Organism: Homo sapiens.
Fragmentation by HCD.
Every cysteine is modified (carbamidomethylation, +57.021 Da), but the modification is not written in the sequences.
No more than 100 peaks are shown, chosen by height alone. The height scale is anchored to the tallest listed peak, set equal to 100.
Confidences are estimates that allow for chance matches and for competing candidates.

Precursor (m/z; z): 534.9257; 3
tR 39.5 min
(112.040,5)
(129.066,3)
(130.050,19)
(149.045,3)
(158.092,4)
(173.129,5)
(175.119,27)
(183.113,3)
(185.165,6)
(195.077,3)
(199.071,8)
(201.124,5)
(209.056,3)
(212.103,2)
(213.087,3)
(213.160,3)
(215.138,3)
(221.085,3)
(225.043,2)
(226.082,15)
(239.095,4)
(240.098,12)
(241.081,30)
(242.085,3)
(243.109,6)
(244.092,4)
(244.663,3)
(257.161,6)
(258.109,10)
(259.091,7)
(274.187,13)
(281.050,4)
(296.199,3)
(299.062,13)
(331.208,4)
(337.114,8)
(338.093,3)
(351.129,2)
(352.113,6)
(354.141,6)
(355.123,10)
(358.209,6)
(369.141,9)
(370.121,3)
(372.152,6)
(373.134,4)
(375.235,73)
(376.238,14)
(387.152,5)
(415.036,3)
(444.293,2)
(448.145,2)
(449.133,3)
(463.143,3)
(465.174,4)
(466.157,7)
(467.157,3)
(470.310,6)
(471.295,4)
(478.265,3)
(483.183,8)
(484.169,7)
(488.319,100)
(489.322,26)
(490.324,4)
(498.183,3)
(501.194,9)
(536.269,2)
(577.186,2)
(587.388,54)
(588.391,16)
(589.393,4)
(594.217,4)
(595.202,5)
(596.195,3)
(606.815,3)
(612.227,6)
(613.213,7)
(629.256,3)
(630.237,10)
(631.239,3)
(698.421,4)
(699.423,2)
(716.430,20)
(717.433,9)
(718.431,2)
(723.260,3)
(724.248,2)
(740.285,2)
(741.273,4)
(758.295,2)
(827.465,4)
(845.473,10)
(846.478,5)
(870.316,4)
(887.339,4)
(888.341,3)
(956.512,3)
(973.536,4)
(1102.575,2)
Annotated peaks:
* 175.119 = y1
* 274.187 = y2
* 375.235 = y3
* 488.319 = y4
* 244.663 = y4^2
* 587.388 = y5
* 716.430 = y6
* 845.473 = y7
* 973.536 = y8
* 1102.575 = y9
* 130.050 = b1
* 259.091 = b2
* 373.134 = b3
* 501.194 = b4
* 630.237 = b5
* 758.295 = b6
* 887.339 = b7
* 158.092 = y1-NH3
* 257.161 = y2-NH3
* 358.209 = y3-NH3
* 470.310 = y4-H2O
* 471.295 = y4-NH3
* 698.421 = y6-H2O
* 827.465 = y7-H2O
* 956.512 = y8-NH3
* 478.265 = y8-H2O^2
* 606.815 = y10-H2O^2
* 241.081 = b2-H2O
* 355.123 = b3-H2O
* 483.183 = b4-H2O
* 484.169 = b4-NH3
* 612.227 = b5-H2O
* 613.213 = b5-NH3
* 740.285 = b6-H2O
* 741.273 = b6-NH3
* 870.316 = b7-NH3
* 173.129 = int. TV-CO
* 183.113 = int. TV-H2O
* 185.165 = int. VI-CO
* 201.124 = int. TV
* 213.160 = int. VI
* 215.138 = int. IT
* 226.082 = int. EN-H2O
* 240.098 = int. QE-H2O
* 243.109 = int. NQ
* 244.092 = int. EN
* 258.109 = int. QE
* 354.141 = int. ENQ-H2O
* 369.141 = int. EQE-H2O
* 372.152 = int. ENQ
* 387.152 = int. EQE
* 242.085 = b2-H2O+i
* 376.238 = y3+i
* 489.322 = y4+i
* 490.324 = y4+2i
* 588.391 = y5+i
* 589.393 = y5+2i
* 631.239 = b5+i
* 699.423 = y6-H2O+i
* 717.433 = y6+i
* 718.431 = y6+2i
* 846.478 = y7+i
* 888.341 = b7+i
Peptide candidates: {"[Acetyl]-SENQEQEEVITVR": "99%"}
PTMs: acetylation on the N-terminus
Theoretical neutral mass: 1601.7533 Da
Bond coverage: 12 of 12
Protein's organism: Homo sapiens
Precursor neutral mass: 1601.755 Da